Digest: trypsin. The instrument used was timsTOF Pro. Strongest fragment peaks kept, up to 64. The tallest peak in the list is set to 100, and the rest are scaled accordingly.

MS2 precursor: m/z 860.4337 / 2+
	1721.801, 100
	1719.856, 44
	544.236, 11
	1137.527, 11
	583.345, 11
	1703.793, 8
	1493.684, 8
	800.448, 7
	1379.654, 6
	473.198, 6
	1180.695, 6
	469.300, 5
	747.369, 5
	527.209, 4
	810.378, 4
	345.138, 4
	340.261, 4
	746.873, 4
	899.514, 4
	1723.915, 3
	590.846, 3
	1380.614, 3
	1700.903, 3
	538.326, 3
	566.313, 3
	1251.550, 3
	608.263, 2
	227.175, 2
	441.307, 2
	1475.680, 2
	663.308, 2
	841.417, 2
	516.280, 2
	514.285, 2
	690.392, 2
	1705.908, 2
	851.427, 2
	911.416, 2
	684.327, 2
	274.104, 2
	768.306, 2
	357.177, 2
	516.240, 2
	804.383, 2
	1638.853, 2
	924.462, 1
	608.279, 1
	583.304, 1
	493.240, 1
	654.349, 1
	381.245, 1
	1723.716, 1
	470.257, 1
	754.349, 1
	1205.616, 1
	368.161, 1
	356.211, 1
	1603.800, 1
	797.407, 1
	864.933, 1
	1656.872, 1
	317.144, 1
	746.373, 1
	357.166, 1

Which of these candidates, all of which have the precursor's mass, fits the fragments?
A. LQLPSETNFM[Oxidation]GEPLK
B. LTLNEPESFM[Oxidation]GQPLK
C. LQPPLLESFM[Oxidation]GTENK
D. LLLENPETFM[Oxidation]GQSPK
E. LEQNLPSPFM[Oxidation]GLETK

Select D (LLLENPETFM[Oxidation]GQSPK). Count the b and y ions that match: 0 for A, 1 for B, 0 for C, 12 for D and 1 for E.

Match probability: 0.99
Explained peaks: b2 = 227.175, b3 = 340.261, a4 = 441.307, b4 = 469.300, y5 = 516.280, b5-NH3 = 566.313, b5 = 583.345, y6 = 663.308, y7 = 810.378, precursor-H2O++ = 851.427, y8 = 911.416, y10 = 1137.527, y11 = 1251.550, y12 = 1380.614, y13-H2O = 1475.680, y13 = 1493.684, precursor = 1719.856
Probable second peptide in the scan: NDLHQC[Carbamidomethyl]IADAVYFR (2+, m/z 861.41): b5 = 608.279, b6 = 768.306, y7 = 841.417, y11 = 1379.654